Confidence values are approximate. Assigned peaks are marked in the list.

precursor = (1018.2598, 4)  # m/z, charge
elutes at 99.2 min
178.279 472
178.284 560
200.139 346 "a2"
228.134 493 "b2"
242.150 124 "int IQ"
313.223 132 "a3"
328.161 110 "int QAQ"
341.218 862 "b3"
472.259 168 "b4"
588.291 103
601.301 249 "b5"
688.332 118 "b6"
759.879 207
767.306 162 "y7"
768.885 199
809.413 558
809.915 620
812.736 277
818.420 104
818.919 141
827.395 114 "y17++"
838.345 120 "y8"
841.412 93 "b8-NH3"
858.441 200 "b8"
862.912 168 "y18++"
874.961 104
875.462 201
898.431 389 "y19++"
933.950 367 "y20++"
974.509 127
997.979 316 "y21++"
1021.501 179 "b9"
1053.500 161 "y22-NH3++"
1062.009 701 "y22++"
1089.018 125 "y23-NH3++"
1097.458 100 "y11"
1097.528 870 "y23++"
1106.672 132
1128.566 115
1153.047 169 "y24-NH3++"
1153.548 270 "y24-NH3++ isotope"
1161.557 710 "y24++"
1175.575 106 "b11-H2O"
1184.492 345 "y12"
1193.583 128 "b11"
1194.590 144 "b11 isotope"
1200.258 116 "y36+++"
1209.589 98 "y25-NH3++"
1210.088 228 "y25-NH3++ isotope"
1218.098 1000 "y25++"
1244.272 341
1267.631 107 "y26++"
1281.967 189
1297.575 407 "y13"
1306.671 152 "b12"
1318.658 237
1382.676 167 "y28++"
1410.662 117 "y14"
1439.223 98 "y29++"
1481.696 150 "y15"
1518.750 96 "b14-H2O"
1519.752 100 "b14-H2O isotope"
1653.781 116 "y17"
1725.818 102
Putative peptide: NLLMESGLYTAIETVIQAQQAAATAAIISSTAASHTHDGN - 99%
PTMs: none | Elemental formula: C173H281N49O62S | Mass error: +0.9 ppm | Share of listed intensity explained: 71% | Protein match: Uncharacterized protein YeaA (yeaA, O34803) | Protein positions: 290-329 | Organism: Bacillus subtilis | Precursor neutral mass: 4069.010 Da | Order not fixed by the main ion series: N1-L2, G7-L8, T10-A11, E13-T14, T24-A25, S30-A32, S34-N40

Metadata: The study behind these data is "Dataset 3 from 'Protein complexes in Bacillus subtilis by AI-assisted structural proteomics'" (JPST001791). organism=Bacillus subtilis subsp. subtilis str. 168. Sample details: strain: 168; material: cells, soluble proteome; treatment: in-cell crosslinking with DSSO; extract: crosslinked peptides enriched by cation exchange and size exclusion chromatography. The protease used was trypsin. Instrument: Orbitrap Fusion Lumos.